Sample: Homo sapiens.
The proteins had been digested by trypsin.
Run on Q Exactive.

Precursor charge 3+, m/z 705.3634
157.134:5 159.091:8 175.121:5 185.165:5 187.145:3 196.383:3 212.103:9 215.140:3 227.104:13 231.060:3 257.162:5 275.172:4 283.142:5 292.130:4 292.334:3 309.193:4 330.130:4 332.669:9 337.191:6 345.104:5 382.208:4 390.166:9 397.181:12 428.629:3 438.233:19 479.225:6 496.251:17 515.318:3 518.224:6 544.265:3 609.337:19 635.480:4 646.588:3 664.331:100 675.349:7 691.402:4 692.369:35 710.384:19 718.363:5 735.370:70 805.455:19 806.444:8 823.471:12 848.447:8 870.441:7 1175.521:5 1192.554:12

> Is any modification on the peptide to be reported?
No reportable modification.

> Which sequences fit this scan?
- NPNAVLTLVDDNLAPEYQK 99%

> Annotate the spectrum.
LT-CO internal 187.145 | b2 212.103 | LT internal 215.140 | PE internal 227.104 | DD internal 231.060 | y2-H2O 257.162 | y2 275.172 | PNA internal 283.142 | YQ internal 292.130 | VDD internal 330.130 | y5++ 332.669 | DDN internal 345.104 | PNAV internal 382.208 | PEY internal 390.166 | b4 397.181 | y3 438.233 | b5-NH3 479.225 | b5 496.251 | PEYQ internal 518.224 | b6 609.337 | y5 664.331 | b7-H2O 692.369 | b7 710.384 | y6 735.370 | b8-H2O 805.455 | b8-NH3 806.444 | b8 823.471 | y7 848.447 | y10-NH3 1175.521 | y10 1192.554

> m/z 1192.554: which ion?
The ion y10 accounts for m/z 1192.554: the last 10 residues (DDNLAPEYQK), charge 1+.

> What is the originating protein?
Ras GTPase-activating-like protein IQGAP2 (IQGAP2, Q13576), residues 239 to 257.